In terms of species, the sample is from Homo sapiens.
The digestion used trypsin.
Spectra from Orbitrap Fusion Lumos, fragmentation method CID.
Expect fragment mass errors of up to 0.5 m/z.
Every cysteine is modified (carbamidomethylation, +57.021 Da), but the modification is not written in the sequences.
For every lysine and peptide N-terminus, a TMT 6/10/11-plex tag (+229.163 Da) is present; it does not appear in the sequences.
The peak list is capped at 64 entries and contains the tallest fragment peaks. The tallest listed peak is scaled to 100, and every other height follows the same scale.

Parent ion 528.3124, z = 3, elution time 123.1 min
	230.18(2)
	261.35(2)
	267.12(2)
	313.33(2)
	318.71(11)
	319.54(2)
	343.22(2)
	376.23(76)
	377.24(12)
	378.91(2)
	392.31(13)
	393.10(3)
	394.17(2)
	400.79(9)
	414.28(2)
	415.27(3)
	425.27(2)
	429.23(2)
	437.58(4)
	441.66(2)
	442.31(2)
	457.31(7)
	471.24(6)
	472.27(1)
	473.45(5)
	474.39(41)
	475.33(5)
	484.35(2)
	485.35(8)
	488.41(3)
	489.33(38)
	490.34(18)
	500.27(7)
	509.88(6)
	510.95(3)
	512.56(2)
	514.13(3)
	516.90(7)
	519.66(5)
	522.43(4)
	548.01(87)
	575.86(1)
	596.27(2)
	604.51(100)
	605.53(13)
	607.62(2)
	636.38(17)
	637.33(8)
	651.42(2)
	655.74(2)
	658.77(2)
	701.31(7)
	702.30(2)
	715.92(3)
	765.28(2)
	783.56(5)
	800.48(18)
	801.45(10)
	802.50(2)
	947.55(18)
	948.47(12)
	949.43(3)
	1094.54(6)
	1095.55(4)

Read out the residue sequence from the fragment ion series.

Precursor m/z 528.3124, charge 3+, neutral mass 1581.915 Da.

The y series is read from the C-terminus and starts from water plus a proton (19.018):
y1 376.23: +357.21 = K(+229.16)
y2 489.33: +113.10 = L/I
y3 636.38: +147.05 = F
y4 783.56: +147.18 = F
Beyond the last y ion, up to the whole peptide (MH+): 799.36 = a stretch of undetermined residues

Reading from the N-terminal end, the b series starts at a proton (1.007):
b1 343.22: +342.21 = L/I with the terminal +229.16
b? 701.31: +358.09 = a stretch of undetermined residues
b? 800.48: +99.17 = V
b? 947.55: +147.07 = F
b? 1094.54: +146.99 = F
End of the b ladder to MH+ - H2O: 470.37 = possibly K(+229.16) + L/I

That gives L<358.09>VFFLK; these steps do not settle the rest. L stands for leucine or isoleucine, which have the same mass.

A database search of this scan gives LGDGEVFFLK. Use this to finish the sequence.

GDGE accounts for the 358.09 gap (calc. 358.112).
Whole peptide: calculated 1581.917 Da, measured 1581.915.

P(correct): 99%
Assignments: y1 (376.23); y2 (489.33); y3 (636.38); y3++ (318.71); y4 (783.56); b1 (343.22); b5 (701.31); b6 (800.48); b6++ (400.79); b7 (947.55); b7++ (474.39); b8 (1094.54); b8++ (548.01); b9++ (604.51); y2-H2O (471.24); y1 isotope (377.24); y2-H2O isotope (472.27); y3 isotope (637.33); b5 isotope (702.30); b6 isotope (801.45); b7 isotope (948.47); b8 isotope (1095.55)